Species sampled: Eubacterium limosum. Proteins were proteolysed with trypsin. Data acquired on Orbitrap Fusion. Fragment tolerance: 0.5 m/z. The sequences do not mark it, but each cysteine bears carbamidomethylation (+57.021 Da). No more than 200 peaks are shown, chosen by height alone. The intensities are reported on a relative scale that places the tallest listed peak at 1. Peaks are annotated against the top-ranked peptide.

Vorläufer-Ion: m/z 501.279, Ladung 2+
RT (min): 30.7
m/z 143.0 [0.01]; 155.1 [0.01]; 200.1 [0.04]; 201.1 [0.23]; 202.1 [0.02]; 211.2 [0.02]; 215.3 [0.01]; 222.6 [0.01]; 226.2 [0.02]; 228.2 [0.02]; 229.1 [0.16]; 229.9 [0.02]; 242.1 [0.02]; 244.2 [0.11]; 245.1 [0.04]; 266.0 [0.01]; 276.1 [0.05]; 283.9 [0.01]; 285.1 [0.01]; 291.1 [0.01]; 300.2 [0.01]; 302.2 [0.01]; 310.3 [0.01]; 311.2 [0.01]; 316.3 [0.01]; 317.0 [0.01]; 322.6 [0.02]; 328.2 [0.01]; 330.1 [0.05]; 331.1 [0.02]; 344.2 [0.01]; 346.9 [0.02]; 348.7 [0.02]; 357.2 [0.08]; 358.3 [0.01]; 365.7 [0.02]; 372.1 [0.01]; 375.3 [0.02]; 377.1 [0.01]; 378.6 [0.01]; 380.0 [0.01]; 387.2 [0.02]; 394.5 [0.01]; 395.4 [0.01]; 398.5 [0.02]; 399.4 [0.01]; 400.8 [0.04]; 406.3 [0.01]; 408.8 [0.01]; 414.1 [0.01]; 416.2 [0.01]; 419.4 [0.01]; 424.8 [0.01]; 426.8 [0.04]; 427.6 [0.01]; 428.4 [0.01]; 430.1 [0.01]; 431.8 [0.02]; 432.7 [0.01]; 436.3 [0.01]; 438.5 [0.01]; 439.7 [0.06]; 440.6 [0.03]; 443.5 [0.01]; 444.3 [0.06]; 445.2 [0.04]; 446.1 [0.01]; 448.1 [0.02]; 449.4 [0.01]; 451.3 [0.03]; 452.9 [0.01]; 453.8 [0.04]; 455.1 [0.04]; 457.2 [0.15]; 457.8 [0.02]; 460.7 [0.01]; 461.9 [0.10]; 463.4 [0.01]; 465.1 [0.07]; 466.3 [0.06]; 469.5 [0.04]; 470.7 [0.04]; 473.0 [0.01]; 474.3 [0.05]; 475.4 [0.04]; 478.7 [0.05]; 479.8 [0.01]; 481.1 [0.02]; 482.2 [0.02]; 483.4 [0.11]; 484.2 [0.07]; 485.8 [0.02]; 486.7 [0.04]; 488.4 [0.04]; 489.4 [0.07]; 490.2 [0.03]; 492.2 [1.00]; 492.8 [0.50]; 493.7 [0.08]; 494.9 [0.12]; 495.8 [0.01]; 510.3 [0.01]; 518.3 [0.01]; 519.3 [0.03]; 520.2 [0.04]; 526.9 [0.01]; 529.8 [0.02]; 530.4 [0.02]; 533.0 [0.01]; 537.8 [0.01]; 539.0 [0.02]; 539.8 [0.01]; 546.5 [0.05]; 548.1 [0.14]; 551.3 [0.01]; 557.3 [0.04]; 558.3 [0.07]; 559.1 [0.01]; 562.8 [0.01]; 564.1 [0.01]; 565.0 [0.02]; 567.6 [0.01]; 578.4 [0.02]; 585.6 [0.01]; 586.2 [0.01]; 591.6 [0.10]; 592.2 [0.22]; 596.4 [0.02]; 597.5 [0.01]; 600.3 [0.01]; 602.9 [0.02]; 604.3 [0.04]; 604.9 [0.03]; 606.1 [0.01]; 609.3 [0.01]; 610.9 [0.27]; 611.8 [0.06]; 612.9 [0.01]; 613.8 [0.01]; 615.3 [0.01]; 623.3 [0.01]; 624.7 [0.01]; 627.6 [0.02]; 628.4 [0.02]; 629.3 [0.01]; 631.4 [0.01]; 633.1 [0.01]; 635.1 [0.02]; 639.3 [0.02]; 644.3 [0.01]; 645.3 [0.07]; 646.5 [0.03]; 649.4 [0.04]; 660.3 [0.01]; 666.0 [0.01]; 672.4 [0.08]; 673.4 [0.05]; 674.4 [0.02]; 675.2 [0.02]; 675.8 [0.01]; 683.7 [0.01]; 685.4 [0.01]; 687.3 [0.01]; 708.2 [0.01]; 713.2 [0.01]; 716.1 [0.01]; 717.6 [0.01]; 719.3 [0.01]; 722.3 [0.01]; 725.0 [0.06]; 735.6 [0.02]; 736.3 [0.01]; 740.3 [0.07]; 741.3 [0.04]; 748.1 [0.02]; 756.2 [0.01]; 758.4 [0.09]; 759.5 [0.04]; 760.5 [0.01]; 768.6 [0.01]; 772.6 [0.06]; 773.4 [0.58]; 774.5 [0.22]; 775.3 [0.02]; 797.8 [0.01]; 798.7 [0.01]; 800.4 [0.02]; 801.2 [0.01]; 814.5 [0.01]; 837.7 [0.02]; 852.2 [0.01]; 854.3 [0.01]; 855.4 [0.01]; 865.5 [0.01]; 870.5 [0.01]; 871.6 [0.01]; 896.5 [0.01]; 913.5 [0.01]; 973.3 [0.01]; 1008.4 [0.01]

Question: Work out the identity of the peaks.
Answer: 244.2 y2+; 357.2 y3+; 444.3 y4+; 557.3 y5+; 672.4 y6+; 773.4 y7+; 229.1 b2+; 330.1 b3+; 445.2 b4+; 558.3 b5+; 645.3 b6+; 758.4 b7+; 226.2 y2-H2O+; 740.3 b7-H2O+; 201.1 a2+; 492.2 precursor-H2O++; 358.3 y3+ isotope; 446.1 b4+ isotope; 759.5 b7+ isotope; 774.5 y7+ isotope

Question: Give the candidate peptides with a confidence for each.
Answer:
  DLTDLSLPK (0.99)

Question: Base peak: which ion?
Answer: m/z 492.2 is due to precursor-H2O++, that is, the whole peptide after loss of water.